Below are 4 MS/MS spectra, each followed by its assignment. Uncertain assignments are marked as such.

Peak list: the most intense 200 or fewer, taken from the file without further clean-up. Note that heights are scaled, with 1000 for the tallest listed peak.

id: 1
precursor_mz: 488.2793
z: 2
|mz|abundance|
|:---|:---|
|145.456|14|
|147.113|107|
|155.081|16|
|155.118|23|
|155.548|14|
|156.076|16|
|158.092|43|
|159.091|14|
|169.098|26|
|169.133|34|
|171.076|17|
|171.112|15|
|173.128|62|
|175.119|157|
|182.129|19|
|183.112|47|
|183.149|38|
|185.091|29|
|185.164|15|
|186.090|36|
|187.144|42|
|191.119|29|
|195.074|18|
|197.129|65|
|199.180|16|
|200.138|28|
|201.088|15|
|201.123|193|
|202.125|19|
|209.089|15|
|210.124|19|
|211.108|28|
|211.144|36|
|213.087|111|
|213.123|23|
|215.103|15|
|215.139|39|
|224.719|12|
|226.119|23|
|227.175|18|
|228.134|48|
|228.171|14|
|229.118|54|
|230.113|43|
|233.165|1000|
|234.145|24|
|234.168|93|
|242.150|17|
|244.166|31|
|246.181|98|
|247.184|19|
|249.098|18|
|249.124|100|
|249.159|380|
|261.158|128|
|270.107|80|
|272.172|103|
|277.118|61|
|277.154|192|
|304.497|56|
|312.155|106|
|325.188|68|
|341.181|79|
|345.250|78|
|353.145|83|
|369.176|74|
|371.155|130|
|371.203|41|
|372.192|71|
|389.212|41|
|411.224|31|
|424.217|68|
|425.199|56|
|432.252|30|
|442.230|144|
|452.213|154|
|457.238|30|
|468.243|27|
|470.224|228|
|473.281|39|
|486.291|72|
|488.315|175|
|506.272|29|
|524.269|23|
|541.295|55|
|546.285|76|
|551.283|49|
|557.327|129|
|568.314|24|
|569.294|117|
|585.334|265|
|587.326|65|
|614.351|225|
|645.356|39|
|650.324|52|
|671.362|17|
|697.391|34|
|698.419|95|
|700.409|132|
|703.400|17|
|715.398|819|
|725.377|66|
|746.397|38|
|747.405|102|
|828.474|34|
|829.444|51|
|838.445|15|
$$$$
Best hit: FITGPDVVK 99%
Modified residues: none
Elemental formula: C46H74N10O13
Precursor mass error: +0.4 ppm
Taxon: Homo sapiens
Measured neutral mass: 974.544 Da
Cleavage: one end was not made by the enzyme
Assignments: 147.113 y1 | 228.171 y2-H2O | 233.165 a2 | 234.168 a2 13C | 246.181 y2 | 247.184 y2 13C | 261.158 b2 | 270.107 internal GPD | 312.155 internal PDV | 345.250 y3 | 369.176 internal GPDV | 371.155 internal TGPD | 411.224 internal PDVV | 557.327 y5 | 614.351 y6 | 697.391 y7-H2O | 715.398 y7 | 828.474 y8 | 829.444 b8

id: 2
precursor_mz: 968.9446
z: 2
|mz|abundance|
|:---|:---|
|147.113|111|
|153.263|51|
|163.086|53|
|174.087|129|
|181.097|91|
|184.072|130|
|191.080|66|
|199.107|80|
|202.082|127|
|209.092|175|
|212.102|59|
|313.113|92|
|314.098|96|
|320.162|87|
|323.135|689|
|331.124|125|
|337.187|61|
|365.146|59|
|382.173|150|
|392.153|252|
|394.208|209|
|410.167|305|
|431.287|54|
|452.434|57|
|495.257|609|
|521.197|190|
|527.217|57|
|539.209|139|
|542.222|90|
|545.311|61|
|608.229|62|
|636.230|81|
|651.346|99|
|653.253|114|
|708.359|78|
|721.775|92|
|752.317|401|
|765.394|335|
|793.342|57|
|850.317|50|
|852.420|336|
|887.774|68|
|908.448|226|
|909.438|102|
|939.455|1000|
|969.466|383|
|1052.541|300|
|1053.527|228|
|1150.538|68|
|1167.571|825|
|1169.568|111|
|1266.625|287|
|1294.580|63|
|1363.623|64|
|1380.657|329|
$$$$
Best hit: EPNSENVDISSGGGVTGW(kyn)K 90%
Modified residues: oxidation to kynurenine on W18
Elemental formula: C80H125N23O33
Precursor mass error: -3.3 ppm
Taxon: Homo sapiens
Measured neutral mass: 1935.875 Da
Assignments: 147.113 y1 | 174.087 internal NS-CO | 184.072 internal NS-H2O | 199.107 a2 | 202.082 internal NS | 209.092 b2-H2O | 212.102 internal PN | 313.113 internal NSE-H2O | 320.162 y2-NH3 | 323.135 b3-H2O | 331.124 internal NSE | 337.187 y2 | 394.208 y3 | 410.167 b4-H2O | 495.257 y4 | 539.209 b5-H2O | 542.222 internal PNSEN | 651.346 y6 | 653.253 b6-H2O | 708.359 y7 | 752.317 b7-H2O | 765.394 y8 | 852.420 y9 | 939.455 y10 | 1052.541 y11 | 1150.538 y12-NH3 | 1167.571 y12 | 1266.625 y13 | 1363.623 y14-NH3 | 1380.657 y14

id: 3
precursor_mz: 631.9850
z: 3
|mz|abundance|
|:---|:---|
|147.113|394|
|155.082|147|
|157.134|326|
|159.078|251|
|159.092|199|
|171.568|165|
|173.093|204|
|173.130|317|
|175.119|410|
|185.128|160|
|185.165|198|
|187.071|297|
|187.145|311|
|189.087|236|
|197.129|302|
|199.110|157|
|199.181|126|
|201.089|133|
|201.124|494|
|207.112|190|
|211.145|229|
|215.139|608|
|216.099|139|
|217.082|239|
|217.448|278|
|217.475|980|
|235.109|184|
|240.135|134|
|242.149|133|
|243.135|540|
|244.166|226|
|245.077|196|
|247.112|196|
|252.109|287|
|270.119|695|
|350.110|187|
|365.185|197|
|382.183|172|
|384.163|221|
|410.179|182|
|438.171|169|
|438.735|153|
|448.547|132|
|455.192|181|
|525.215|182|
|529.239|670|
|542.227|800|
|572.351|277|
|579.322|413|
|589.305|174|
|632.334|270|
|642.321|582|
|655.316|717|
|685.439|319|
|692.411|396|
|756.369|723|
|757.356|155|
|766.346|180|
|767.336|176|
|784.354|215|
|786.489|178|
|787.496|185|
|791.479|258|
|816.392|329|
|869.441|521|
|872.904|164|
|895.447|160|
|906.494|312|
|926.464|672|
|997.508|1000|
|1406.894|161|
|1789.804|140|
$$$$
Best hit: DYIHINIGALELSANHN 99%
Modified residues: none
Elemental formula: C83H128N24O27
Precursor mass error: -2.6 ppm
Taxon: Homo sapiens
Measured neutral mass: 1892.933 Da
Cleavage: one end was not made by the enzyme
Assignments: 242.149 internal IGA | 252.109 y2-H2O | 270.119 y2 | 384.163 y3 | 410.179 internal SANH | 438.171 y4-NH3 | 455.192 y4 | 525.215 y5-NH3 | 529.239 b4 | 542.227 y5 | 642.321 b5 | 655.316 y6 | 756.369 b6 | 766.346 y7-H2O | 767.336 y7-NH3 | 784.354 y7 | 869.441 b7 | 926.464 b8 | 997.508 b9

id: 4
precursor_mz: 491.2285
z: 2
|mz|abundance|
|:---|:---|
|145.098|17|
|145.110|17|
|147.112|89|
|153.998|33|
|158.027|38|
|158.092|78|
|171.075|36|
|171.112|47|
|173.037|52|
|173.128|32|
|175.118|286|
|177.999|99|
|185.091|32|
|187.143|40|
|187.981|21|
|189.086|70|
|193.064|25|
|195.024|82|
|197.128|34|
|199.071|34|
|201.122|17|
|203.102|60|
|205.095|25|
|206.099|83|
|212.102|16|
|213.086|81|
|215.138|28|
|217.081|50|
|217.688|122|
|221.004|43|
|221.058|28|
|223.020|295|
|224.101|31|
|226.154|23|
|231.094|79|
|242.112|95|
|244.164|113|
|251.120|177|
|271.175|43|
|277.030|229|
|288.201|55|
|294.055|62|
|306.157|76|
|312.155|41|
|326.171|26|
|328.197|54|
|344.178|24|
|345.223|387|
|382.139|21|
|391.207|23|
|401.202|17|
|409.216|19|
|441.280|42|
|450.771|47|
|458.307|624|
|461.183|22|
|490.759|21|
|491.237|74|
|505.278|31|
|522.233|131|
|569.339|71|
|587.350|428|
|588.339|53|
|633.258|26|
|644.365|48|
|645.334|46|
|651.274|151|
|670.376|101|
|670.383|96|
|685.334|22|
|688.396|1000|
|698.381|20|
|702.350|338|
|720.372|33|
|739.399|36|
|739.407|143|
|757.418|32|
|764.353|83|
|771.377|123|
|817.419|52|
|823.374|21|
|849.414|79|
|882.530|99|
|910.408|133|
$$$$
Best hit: DTLESEMR at M+1 70%; alternatively another sequence or form 30%
Measured neutral mass: 980.442 Da (M+1 peak)
Assignments: 158.092 y1-NH3 | 175.118 y1 | 189.086 a2 | 199.071 b2-H2O | 217.081 b2 | 306.157 y2 | 312.155 b3-H2O | 522.233 y4 | 633.258 y5-H2O | 651.274 y5 | 764.353 y6

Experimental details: The sample material stems from Homo sapiens. Proteins were digested with trypsin. Analysis was carried out on Q Exactive HF. These are deconvoluted peaks, so an ion of higher charge, the precursor included, can appear at its 1+ m/z.